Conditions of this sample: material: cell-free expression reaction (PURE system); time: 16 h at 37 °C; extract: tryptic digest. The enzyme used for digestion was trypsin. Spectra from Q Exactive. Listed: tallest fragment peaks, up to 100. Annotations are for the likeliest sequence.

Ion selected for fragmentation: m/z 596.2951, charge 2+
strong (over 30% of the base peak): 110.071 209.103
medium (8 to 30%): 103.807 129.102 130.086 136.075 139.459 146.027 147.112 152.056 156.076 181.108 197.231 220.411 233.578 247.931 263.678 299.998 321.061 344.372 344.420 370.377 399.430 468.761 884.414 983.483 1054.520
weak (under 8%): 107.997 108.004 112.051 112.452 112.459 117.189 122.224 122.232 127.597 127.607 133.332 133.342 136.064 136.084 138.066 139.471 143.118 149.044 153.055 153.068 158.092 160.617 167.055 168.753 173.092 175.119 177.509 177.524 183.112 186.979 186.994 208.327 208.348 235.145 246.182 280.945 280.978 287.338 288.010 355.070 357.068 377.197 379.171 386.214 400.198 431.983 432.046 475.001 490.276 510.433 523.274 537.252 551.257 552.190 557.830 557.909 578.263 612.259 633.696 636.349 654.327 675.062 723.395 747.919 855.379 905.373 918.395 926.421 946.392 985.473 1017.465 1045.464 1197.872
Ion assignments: immonium H (110.071); y1-H2O (129.102); y1-NH3 (130.086); y1 (147.112); a2 (181.108); b2 (209.103); y2 (246.182); y8 (884.414); b9 (946.392); y9 (983.483); b10 (1045.464); y10 (1054.520)
Match: HAVTEASPMVK, carrying a sodium ion in place of a proton (+21.982 Da) at an undetermined site
Certainty: fairly high
Protein match: Small ribosomal subunit protein bS6 (rpsF, P0A4D1)
Observed mass: 1190.576 Da